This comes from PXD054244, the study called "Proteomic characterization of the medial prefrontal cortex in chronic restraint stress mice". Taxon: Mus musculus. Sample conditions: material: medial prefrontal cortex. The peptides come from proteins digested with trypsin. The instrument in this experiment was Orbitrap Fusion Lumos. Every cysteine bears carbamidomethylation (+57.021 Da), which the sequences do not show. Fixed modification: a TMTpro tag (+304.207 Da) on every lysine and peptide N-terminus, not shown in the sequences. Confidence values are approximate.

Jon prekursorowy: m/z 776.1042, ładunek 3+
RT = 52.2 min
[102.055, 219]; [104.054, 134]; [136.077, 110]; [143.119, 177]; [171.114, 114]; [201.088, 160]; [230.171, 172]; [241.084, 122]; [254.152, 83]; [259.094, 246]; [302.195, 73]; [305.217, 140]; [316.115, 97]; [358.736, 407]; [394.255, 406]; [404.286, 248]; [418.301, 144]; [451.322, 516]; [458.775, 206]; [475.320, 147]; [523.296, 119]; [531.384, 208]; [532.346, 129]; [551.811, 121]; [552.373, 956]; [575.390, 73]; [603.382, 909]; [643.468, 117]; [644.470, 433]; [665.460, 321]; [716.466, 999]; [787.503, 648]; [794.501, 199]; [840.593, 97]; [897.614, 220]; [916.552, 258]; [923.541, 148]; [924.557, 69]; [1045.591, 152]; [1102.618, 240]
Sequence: VAGALAEEGMGLEEITK
Est. probability: 0.99
Calculated mass: 2325.2747 Da
Matched intensity: 71%
Bonds covered: 14 of 16
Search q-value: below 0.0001
From protein: Triokinase/FMN cyclase (Tkfc, Q8VC30)
Position in protein: 163-179
Stretches of unproven order: M10-L12
Annotation: 451.32 (y1+ +K), 552.37 (y2+ +T), 665.46 (y3+ +I), 794.50 (y4+ +E), 923.54 (y5+ +E), 404.29 (b1+ +V), 475.32 (b2+ +A), 532.35 (b3+ +G), 603.38 (b4+ +A), 716.47 (b5+ +L), 787.50 (b6+ +A), 916.55 (b7+ +E), 1045.59 (b8+ +E), 1102.62 (b9+ +G), 575.39 (a4+), 143.12 (int. GL-CO), 171.11 (int. GL), 201.09 (int. AE), 241.08 (int. EE-H2O), 259.09 (int. EE), 316.12 (int. EEG), 102.06 (imm. E), 104.05 (imm. M), 305.22 (tag ion)